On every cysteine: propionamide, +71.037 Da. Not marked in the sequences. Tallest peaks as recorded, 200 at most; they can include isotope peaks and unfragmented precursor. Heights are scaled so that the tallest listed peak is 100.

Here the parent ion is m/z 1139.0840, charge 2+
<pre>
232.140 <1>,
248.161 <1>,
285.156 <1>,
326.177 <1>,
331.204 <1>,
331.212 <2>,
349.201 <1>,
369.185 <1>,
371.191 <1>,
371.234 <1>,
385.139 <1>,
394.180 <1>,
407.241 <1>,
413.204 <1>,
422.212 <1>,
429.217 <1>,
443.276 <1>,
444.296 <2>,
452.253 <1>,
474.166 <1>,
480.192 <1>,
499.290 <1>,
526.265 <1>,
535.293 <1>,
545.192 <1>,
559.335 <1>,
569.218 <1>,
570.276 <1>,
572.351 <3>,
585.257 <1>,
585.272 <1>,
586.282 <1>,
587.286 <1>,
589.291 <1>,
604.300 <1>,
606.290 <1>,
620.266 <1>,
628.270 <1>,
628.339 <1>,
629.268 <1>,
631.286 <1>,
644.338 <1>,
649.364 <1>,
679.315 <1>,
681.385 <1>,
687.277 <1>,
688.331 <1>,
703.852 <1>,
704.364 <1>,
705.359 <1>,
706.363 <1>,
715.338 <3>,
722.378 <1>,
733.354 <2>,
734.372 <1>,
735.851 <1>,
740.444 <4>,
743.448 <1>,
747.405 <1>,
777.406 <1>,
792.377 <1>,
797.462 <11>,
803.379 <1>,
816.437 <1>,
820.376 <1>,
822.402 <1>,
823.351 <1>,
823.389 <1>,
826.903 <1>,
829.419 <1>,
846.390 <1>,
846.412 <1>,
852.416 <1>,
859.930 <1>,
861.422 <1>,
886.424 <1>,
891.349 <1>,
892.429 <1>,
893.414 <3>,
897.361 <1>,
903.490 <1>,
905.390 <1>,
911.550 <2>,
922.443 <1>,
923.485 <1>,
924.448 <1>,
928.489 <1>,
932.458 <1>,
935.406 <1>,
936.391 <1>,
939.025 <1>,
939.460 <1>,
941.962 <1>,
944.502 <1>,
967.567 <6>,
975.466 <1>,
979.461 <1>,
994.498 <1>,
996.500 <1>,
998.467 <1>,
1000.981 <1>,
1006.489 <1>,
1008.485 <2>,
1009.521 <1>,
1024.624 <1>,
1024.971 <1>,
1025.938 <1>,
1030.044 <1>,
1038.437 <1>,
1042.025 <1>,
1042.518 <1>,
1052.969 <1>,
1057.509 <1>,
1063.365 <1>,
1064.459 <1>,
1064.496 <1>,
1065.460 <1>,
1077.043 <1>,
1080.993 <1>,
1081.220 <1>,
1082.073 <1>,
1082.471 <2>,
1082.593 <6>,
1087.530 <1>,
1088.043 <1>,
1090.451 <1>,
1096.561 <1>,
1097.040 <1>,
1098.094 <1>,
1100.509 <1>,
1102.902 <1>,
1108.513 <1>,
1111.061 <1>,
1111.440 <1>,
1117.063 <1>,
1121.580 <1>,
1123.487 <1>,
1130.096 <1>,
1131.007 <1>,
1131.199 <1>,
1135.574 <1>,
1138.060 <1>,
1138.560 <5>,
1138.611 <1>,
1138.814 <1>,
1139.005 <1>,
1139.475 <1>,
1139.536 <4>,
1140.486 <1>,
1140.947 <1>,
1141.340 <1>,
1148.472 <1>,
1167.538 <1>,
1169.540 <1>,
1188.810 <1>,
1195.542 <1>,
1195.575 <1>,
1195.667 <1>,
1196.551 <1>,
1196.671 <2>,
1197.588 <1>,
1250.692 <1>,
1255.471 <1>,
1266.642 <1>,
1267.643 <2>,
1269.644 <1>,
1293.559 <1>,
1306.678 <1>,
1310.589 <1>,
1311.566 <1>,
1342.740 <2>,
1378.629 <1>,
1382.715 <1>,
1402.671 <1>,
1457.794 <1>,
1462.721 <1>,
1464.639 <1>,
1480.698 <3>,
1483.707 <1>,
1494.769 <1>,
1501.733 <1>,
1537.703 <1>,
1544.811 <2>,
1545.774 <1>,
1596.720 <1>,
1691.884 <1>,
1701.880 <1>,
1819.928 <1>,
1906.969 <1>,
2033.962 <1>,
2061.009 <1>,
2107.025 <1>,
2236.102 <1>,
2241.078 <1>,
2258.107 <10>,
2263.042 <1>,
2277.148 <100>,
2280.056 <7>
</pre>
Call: LGAESQFSDFLDGLGPAQIVGR (high, 99%)
Elemental formula: C101H157N27O33 | Calculated monoisotopic mass: 2276.1437 Da | Mass error: +4.3 ppm | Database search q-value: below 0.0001 | Protein match: Regulating synaptic membrane exocytosis protein 3 (RIMS3, Q9UJD0) | Location: 128-149 | Protein's organism: Homo sapiens | Precursor neutral mass: 2276.153 Da
Peak identities:
2277.148	precursor
797.462	y8
967.567	y10
1082.593	y11
740.444	y7
572.351	y5
1480.698	b14
715.338	b7-H2O
1082.471	b10
444.296	y4
331.212	y3
1544.811	y15
1342.740	y13
733.354	b7
1691.884	y16
586.282	b6
1195.667	y12
1819.928	y17
935.406	b9
2107.025	y20
1009.521	y19-H2O++
1906.969	y18
1310.589	b12
1537.703	b15
820.376	b8
1064.459	b10-H2O
371.191	b4
1293.559	b12-NH3
705.359	a7
1065.460	b10-H2O isotope
1195.575	b11
706.363	a7 isotope
1457.794	y14
232.140	y2

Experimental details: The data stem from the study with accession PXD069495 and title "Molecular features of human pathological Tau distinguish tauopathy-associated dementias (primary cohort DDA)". The origin of the sample is Homo sapiens. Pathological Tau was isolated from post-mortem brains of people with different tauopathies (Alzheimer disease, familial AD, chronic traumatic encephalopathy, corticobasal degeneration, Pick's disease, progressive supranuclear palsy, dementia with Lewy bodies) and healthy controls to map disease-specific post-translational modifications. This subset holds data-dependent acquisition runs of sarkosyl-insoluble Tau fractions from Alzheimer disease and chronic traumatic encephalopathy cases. Sample details: material: cerebral cortex; clinical group: chronic traumatic encephalopathy; extract: sarkosyl-insoluble fraction. The protein sample was treated with trypsin for digestion. Measurements were performed with timsTOF Pro as the instrument.